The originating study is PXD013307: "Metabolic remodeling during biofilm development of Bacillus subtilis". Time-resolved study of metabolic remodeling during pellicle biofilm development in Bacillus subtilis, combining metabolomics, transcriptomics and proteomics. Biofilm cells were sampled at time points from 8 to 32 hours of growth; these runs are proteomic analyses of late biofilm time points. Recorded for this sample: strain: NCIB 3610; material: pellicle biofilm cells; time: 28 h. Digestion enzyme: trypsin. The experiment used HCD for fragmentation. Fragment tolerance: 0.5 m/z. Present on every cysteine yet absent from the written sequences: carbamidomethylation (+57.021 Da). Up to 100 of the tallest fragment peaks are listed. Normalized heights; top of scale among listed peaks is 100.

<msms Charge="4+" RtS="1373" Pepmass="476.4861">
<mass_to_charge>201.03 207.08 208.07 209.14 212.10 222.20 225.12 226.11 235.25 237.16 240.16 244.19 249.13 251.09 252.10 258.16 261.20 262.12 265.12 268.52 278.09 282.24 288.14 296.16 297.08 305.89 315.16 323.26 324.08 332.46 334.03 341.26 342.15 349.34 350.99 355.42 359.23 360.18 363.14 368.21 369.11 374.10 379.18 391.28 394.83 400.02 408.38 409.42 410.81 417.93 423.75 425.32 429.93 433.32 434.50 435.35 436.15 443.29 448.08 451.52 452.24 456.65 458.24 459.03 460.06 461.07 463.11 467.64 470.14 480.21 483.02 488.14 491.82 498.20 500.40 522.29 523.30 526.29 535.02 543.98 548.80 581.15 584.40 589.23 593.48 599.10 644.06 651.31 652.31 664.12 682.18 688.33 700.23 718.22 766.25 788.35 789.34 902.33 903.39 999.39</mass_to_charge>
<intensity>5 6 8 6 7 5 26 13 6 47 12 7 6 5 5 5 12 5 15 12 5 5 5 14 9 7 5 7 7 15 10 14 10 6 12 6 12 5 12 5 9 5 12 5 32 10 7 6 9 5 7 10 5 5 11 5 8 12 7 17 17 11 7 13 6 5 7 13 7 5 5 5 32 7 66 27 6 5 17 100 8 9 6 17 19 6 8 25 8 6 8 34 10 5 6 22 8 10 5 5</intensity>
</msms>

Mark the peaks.
288.14 y(2); 359.23 y(3); 522.29 y(4); 651.31 y(5); 788.35 y(6); 394.83 y(6)++; 902.33 y(7); 999.39 y(8); 500.40 y(8)++; 334.03 y(8)+++; 543.98 y(9)++; 363.14 y(9)+++; 593.48 y(10)++; 644.06 y(11)++; 258.16 b(2); 718.22 b(6); 341.26 y(3)-H2O; 240.16 b(2)-H2O; 369.11 b(3)-H2O; 498.20 b(4)-H2O; 700.23 b(6)-H2O; 523.30 y(4) isotope; 652.31 y(5) isotope; 789.34 y(6) isotope; 903.39 y(7) isotope

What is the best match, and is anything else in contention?
EKEETTVSPNHEYALR
Confidence in the match: very strong

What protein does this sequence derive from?
Stage VI sporulation protein D (spoVID, P37963), residues 321 to 336.

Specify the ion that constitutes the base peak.
m/z 543.98 = y(9)++; the last 9 residues (SPNHEYALR), charge 2+.

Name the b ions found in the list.
b2 and b6.

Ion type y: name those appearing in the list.
y2, y3, y4, y5, y6, y7, y8, y9, y10 and y11.